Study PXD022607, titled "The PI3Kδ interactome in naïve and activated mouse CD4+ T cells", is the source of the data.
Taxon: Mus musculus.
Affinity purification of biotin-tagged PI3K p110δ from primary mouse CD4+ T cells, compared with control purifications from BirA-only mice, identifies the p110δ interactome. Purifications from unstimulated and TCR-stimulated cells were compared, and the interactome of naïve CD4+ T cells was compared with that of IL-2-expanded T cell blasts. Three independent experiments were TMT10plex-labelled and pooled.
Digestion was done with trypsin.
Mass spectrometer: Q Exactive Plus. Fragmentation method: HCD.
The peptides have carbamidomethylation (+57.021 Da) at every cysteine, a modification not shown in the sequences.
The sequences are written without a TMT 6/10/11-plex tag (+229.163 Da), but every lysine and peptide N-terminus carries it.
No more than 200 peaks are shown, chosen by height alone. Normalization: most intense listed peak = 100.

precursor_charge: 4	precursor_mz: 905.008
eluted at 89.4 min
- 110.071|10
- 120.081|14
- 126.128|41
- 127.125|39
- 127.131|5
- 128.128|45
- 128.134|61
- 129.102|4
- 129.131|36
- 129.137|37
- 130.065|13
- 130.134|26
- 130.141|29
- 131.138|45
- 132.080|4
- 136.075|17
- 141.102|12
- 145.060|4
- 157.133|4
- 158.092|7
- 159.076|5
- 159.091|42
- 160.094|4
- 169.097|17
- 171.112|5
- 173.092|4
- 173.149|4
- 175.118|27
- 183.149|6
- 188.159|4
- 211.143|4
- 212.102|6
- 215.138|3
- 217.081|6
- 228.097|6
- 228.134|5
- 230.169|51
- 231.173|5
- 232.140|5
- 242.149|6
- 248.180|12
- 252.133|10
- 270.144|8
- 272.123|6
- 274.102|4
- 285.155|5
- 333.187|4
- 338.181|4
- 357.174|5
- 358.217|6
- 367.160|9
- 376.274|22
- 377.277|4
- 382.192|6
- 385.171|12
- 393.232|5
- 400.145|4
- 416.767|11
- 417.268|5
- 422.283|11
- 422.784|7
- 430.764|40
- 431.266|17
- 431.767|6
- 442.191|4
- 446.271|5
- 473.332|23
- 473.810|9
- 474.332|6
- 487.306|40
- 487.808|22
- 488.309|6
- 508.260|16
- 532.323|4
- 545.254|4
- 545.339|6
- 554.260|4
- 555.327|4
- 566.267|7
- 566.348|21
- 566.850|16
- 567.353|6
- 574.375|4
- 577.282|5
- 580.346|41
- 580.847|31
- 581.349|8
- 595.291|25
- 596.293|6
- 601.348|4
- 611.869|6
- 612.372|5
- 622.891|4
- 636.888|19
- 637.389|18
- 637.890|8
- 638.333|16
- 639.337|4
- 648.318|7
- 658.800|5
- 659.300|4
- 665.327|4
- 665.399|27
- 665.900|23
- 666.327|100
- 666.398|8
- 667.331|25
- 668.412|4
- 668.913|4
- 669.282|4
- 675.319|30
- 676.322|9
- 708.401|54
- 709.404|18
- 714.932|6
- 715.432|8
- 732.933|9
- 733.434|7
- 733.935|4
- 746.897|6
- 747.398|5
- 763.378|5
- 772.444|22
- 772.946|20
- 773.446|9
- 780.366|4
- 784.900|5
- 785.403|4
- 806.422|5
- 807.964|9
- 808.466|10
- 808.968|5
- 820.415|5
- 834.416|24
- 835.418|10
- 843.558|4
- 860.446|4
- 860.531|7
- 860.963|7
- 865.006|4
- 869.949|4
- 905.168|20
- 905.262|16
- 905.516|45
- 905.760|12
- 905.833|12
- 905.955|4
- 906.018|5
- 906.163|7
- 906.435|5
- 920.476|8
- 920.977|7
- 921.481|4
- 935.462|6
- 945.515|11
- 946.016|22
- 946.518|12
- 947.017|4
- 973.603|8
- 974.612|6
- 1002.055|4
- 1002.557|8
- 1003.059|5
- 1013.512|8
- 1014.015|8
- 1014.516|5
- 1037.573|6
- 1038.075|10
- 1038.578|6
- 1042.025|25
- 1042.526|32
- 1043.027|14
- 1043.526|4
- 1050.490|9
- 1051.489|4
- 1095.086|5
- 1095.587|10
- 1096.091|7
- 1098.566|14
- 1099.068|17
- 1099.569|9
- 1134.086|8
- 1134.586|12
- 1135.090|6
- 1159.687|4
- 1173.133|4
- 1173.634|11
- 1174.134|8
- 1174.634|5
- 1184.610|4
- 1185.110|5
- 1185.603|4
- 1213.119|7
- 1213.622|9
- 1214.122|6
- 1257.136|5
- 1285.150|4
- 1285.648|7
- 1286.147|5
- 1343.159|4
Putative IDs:
* KGSELWLGVDALGLNIYEQNDRLTPK, probability 0.99
Modified residues: only the fixed ones; Intensity explained: 48%; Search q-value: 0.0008; Order not shown by the fragments: K1-E4, G13-I16, Y17-Q19, N20-D21, R22-L23
Peak identities: 126.128 reporter, 127.125 reporter, 127.131 reporter, 128.128 reporter, 128.134 reporter, 129.131 reporter, 129.137 reporter, 130.134 reporter, 130.141 reporter, 131.138 reporter, 136.075 imm(Y), 159.091 imm(W), 160.094 imm(W) isotope, 230.169 cleaved tag, 231.173 cleaved tag isotope, 242.149 internal ALG, 272.123 internal GVD, 274.102 internal GSE, 285.155 internal GLN, 357.174 internal DALG, 358.217 y7+++, 376.274 y1, 377.277 y1 isotope, 422.283 y5++, 422.784 y5++ isotope, 430.764 b4++, 431.266 b4++ isotope, 431.767 b4++ 2nd isotope, 473.332 y2, 474.332 y2 isotope, 487.306 b5++, 487.808 b5++ isotope, 488.309 b5++ 2nd isotope, 574.375 y3, 580.346 b6++, 580.847 b6++ isotope, 581.349 b6++ 2nd isotope, 636.888 b7++, 637.389 b7++ isotope, 637.890 b7++ 2nd isotope, 665.399 b8++, 665.900 b8++ isotope, 666.398 b8++ 2nd isotope, 714.932 b9++, 715.432 b9++ isotope, 746.897 y10++, 747.398 y10++ isotope, 772.444 b10++, 772.946 b10++ isotope, 773.446 b10++ 2nd isotope, 807.964 b11++, 808.466 b11++ isotope, 808.968 b11++ 2nd isotope, 843.558 y5, 945.515 y14++, 946.016 y14++ isotope, 946.518 y14++ 2nd isotope, 947.017 y14++ 3rd isotope, 973.603 b5, 974.612 b5 isotope, 1002.055 y15++, 1002.557 y15++ isotope, 1003.059 y15++ 2nd isotope, 1037.573 y16++, 1038.075 y16++ isotope, 1038.578 y16++ 2nd isotope, 1095.086 y17++, 1095.587 y17++ isotope, 1096.091 y17++ 2nd isotope, 1159.687 b6, 1173.133 y19++